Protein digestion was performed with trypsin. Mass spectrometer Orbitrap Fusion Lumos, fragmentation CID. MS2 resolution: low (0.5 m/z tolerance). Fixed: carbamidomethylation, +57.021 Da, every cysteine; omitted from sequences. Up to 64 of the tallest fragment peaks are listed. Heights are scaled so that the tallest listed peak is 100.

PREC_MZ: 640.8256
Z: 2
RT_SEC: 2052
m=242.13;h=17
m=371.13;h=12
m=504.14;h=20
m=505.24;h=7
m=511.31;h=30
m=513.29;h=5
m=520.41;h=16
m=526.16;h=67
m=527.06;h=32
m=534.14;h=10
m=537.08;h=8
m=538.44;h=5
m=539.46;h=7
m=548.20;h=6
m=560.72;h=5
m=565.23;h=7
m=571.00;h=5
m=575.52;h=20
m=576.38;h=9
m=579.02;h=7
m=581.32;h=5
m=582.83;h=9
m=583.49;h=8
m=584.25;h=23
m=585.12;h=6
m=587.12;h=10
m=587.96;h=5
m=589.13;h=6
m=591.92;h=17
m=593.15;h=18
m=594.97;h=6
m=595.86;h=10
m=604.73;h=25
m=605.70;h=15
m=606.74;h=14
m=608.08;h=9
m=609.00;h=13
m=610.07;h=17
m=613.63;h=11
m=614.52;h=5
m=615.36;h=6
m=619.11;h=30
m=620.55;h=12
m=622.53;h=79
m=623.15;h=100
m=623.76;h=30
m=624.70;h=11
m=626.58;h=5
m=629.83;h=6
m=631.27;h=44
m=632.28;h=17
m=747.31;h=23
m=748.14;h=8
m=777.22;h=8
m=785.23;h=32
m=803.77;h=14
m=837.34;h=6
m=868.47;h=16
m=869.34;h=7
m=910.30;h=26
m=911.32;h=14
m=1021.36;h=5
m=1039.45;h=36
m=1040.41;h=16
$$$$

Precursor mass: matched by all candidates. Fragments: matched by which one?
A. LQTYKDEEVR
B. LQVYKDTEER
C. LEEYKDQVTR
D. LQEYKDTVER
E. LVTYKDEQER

Option: D; peptide: LQEYKDTVER.

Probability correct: 99%
Assignments:
  242.13 b2
  371.13 b3
  504.14 y4
  505.24 y4 M+1
  511.31 y8-H2O 2+
  520.41 y8 2+
  534.14 b4
  584.25 y9 2+
  619.11 y5
  747.31 y6
  748.14 y6 M+1
  777.22 b6
  910.30 y7
  911.32 y7 M+1
  1021.36 y8-H2O
  1039.45 y8
  1040.41 y8 M+1